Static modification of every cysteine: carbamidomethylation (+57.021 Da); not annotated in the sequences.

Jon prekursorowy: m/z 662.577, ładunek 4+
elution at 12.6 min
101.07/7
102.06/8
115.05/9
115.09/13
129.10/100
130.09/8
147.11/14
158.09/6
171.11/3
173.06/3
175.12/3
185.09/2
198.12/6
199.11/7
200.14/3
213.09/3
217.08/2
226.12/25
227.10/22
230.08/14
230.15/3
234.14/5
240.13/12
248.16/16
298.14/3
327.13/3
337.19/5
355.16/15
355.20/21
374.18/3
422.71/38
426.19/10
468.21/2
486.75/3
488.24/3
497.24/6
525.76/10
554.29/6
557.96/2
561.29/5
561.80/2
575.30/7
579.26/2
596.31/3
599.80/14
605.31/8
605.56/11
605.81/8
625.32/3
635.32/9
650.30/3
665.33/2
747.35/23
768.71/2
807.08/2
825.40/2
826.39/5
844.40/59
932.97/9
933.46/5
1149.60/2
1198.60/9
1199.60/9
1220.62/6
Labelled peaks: 147.11 = y1+, 248.16 = y2+, 579.26 = y5+, 650.30 = y6+, 747.35 = y7+, 374.18 = y7++, 844.40 = y8+, 422.71 = y8++, 486.75 = y9++, 1198.60 = y11+, 599.80 = y11++, 635.32 = y12++, 932.97 = y18++, 605.31 = y23++++, 115.05 = b2+, 230.08 = b3+, 327.13 = b4+, 129.10 = y1-H2O+, 130.09 = y1-NH3+, 230.15 = y2-H2O+, 826.39 = y8-H2O+, 298.14 = internal APE, 337.19 = internal PEK-H2O, 355.16 = internal PQE, 355.20 = internal PEK, 468.21 = internal PPASD, 497.24 = internal PQEAA, 554.29 = internal PQEAK, 596.31 = internal PQEAAV, 101.07 = Imm-Q, 102.06 = Imm-E, 605.56 = y23++++ M+1, 605.81 = y23++++ M+2, 1199.60 = y11+ M+1
Possible identities:
* GGDPQEAKPQEAAVAPEKPPASDETK (almost certain)
PTMs: none
Theoretical neutral mass: 2646.2773 Da
Matched intensity: 72%
Source protein: Myristoylated alanine-rich C-kinase substrate (MARCKS, P29966)
Position in protein: 231-256
Species: Homo sapiens
Precursor neutral mass: 2646.279 Da

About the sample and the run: The sample was prepared from Homo sapiens. Brain homogenized in SDS buffer, ultracentrifuged; pellet solubilized in formic acid; reduced, alkylated, trypsin digested; ERLIC (amine column) fractionation into ~26 fractions; nano C18 LC on Q Exactive, data-dependent HCD top10. Sample details: run type: fraction series; material: post-mortem brain tissue; clinical group: dementia; fraction: ERLIC fraction 18. Fragmentation = HCD.